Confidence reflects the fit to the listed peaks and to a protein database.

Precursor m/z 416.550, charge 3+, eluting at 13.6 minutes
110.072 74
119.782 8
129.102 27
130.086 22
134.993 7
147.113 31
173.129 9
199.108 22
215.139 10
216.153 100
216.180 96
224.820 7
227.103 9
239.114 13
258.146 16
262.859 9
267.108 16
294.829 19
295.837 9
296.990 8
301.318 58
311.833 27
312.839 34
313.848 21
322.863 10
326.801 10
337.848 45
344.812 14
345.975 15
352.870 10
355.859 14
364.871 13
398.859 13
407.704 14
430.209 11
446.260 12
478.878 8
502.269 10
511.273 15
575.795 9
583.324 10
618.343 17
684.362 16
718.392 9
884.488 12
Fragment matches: y1 +K = 147.113 | y4 +GLE = 446.260 | y5 +H = 583.324 | y6 +T = 684.362 | y8 +TV = 884.488 | y9(2+) +H = 511.273 | y10(2+) +E = 575.795 | b2 +PE = 227.103 | b8(2+) = 430.209 | y1-H2O = 129.102 | y1-NH3 = 130.086 | y2-H2O = 258.146 | y9-H2O(2+) = 502.269 | a2 = 199.108 | imm(H) = 110.072
Rank 1: PEHTVTHGLEK
Probability: 0.99
Alternatives: none
Modified residues: none
Molecular formula: C54H86N16O18
Calculated mass: 1246.6306 Da
Intensity explained: 32%
Cleavages seen: 8 of 10
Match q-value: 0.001
Taxon: Mus musculus
Measured neutral mass: 1246.628 Da
Residues the ladder does not order: T4-V5, L9-E10

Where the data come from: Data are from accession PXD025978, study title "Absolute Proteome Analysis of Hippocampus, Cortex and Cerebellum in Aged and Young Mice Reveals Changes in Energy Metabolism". Sample species: Mus musculus. Experimental condition: strain: C57BL/10J; extract: SDS lysate, MED FASP LysC and trypsin digest. Proteins were digested with trypsin. Recorded with HCD fragmentation (instrument: Q Exactive HF).